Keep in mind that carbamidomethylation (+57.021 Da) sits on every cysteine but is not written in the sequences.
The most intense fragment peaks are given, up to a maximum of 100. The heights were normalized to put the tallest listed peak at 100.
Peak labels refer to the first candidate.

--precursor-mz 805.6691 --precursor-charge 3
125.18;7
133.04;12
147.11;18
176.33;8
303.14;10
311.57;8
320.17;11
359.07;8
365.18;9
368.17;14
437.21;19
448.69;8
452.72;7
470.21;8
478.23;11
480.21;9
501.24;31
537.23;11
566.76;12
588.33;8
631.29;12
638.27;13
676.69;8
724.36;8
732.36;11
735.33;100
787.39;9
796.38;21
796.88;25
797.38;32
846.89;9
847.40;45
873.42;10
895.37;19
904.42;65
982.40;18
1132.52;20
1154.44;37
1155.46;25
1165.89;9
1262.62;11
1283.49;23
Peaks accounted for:
m/z 147.11: y1
m/z 365.18: y3
m/z 480.21: y4
m/z 537.23: y5
m/z 638.27: y6
m/z 735.33: y7
m/z 368.17: y7++
m/z 895.37: y8
m/z 982.40: y9
m/z 1154.44: y11
m/z 1283.49: y12
m/z 320.17: b2
m/z 732.36: b6
m/z 847.40: b7
m/z 904.42: b8
m/z 452.72: b8++
m/z 501.24: b9++
m/z 1132.52: b10
m/z 566.76: b10++
m/z 631.29: b11++
m/z 303.14: b2-NH3
m/z 133.04: imm(C(cam))
Peptide: YRPDSLDGPMEGDSCPTGN[+0.9840]SMK - almost certain, 98%
Modifications: deamidation on N19 | Elemental formula: C97H151N27O39S3 | Precursor error: +1.2 ppm | From protein: RecQ-like DNA helicase BLM (BLM, P54132) | Species: Homo sapiens | Order not shown by the fragments: Y1-R2, P3-L6, G12-D13, S20-M21

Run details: The specimen is from Homo sapiens. Experimental condition: material: cell lysate affinity pull-down. The enzyme used for digestion was trypsin. Measured on Q Exactive Plus (HCD).